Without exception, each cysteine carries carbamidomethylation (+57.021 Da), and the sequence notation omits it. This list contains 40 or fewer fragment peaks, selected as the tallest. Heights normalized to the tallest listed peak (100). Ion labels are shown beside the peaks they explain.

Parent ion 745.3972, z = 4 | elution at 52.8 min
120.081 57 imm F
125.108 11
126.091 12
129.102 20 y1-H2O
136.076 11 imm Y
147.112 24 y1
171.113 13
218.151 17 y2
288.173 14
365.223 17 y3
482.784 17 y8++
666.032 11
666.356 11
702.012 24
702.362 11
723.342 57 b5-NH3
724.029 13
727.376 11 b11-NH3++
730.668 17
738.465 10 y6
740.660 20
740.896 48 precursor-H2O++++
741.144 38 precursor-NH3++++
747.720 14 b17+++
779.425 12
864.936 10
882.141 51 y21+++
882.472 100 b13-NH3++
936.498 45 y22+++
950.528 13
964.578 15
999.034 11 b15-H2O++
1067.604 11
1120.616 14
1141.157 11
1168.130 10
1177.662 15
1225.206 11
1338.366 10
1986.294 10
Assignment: [+43.0058]-KYLYEIARRHPYFYAPELLFFAK, 0.90
Elemental formula: C147H208N34O33 | Precursor error: -1.5 ppm | Explained intensity: 65% | Protein match: Albumin (ALB, P02768) | Residues: 161-183 | Observed mass: 2977.560 Da | Order not shown by the fragments: L3-A15, P16-E17, L18-F20

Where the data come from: The sample analysed here came from Homo sapiens. Enzyme: trypsin. MS2 fragmentation method: HCD.